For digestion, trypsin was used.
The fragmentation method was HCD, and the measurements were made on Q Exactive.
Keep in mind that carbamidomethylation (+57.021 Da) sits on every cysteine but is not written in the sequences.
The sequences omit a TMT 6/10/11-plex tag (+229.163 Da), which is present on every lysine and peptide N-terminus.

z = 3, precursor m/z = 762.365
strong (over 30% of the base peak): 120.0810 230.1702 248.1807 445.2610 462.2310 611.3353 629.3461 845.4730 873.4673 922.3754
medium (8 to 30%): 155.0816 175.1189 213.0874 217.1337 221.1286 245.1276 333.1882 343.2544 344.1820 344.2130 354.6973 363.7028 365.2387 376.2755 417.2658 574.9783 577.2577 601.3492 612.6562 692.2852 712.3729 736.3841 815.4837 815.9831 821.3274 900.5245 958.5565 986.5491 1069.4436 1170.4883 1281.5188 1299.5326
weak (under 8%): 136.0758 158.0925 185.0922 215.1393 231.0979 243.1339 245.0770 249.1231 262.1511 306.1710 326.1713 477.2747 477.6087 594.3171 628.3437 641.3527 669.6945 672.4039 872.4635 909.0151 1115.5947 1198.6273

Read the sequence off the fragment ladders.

A precursor at m/z 762.365 with charge 3+ means a neutral mass of 2284.073 Da.

For the y series, read from the C-terminus and start from water plus a proton (19.018):
y1 175.1189: +156.1011 = R
y2 262.1511: +87.0322 = S
y3 333.1882: +71.0371 = A
y4 462.2310: +129.0428 = E
y5 577.2577: +115.0267 = D
y6 692.2852: +115.0275 = D
y7 821.3274: +129.0422 = E
y8 922.3754: +101.0480 = T
y9 1069.4436: +147.0682 = F
y10 1170.4883: +101.0447 = T
y11 1299.5326: +129.0443 = E
Final y -> MH+: 985.55 = residues left unassigned

b-ion ladder, read starting at the N-terminus, from a single proton (1.007):
b1 344.2130: +343.2057 = N with the terminal +229.16
b2 445.2610: +101.0480 = T
b4 629.3461: +184.0851 = possibly P + S (order not shown)
b6 873.4673: +244.1212 = possibly F + P, or L/I + M (order not shown)
b7 986.5491: +113.0818 = L/I
b8 1115.5947: +129.0456 = E

Putting the steps together: NT<gap 184.0851><gap 244.1212>LETFTEDDEASR. This is not a full sequence. L stands for leucine or isoleucine, which have the same mass.

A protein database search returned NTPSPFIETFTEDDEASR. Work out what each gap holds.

184.0851 Da is PS, whose residues add up to 184.085.
244.1212 Da is PF, whose residues add up to 244.121.
Its calculated mass is 2284.070 Da, and the precursor gives 2284.073.

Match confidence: 0.99
Peak annotations: 873.4673 -> b6; 629.3461 -> b4; 611.3353 -> b4-H2O; 230.1702 -> tag ion; 922.3754 -> y8; 445.2610 -> b2; 845.4730 -> a6; 462.2310 -> y4; 120.0810 -> imm(F); 577.2577 -> y5; 821.3274 -> y7; 175.1189 -> y1; 1069.4436 -> y9; 692.2852 -> y6; 1170.4883 -> y10; 333.1882 -> y3; 601.3492 -> a4; 344.2130 -> b1; 221.1286 -> internal TF-CO; 245.1276 -> y2-NH3; 986.5491 -> b7; 958.5565 -> a7; 1299.5326 -> y11; 1281.5188 -> y11-H2O; 344.1820 -> internal IET; 417.2658 -> a2; 213.0874 -> internal ET-H2O; 243.1339 -> internal IE; 158.0925 -> y1-NH3; 262.1511 -> y2; 231.0979 -> internal ET; 326.1713 -> internal IET-H2O; 1115.5947 -> b8; 185.0922 -> internal PS; 215.1393 -> internal IE-CO; 249.1231 -> internal TF; 1198.6273 -> b9-H2O; 245.0770 -> internal ED